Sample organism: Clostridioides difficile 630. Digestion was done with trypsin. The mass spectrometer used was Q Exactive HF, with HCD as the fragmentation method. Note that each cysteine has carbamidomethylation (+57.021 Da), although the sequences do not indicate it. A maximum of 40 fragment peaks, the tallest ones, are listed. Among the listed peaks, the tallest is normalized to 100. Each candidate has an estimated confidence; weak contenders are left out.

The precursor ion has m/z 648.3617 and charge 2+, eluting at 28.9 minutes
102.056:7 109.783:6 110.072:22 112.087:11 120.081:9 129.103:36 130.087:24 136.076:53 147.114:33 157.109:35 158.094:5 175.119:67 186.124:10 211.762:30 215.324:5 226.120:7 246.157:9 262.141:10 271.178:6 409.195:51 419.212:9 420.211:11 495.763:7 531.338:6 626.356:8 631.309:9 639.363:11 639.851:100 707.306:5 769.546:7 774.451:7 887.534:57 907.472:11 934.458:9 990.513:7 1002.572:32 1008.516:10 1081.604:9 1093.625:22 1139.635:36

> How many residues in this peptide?
The peptide is 12 residues long.

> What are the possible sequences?
RHDLGVSAATIR - 0.99

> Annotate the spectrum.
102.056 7 ?
109.783 6 ?
110.072 22 immonium H
112.087 11 immonium R-NH3
120.081 9 ?
129.103 36 ?
130.087 24 ?
136.076 53 ?
147.114 33 ?
157.109 35 y1-H2O
158.094 5 y1-NH3
175.119 67 y1
186.124 10 ?
211.762 30 ?
215.324 5 ?
226.120 7 ?
246.157 9 ?
262.141 10 ?
271.178 6 y2-NH3
409.195 51 b3
419.212 9 ?
420.211 11 ?
495.763 7 b10-H2O^2
531.338 6 ?
626.356 8 ?
631.309 9 ?
639.363 11 prec-H2O^2
639.851 100 prec-NH3^2
707.306 5 ?
769.546 7 ?
774.451 7 y8
887.534 57 y9
907.472 11 b9
934.458 9 ?
990.513 7 b10-H2O
1002.572 32 y10
1008.516 10 b10
1081.604 9 ?
1093.625 22 ?
1139.635 36 y11

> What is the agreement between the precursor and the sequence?
Against the calculated m/z of 648.3626, the error is -1.3 ppm.

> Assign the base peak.
It is prec-NH3^2 at m/z 639.851: the whole peptide after loss of ammonia.

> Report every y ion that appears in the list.
y1, y8, y9, y10 and y11.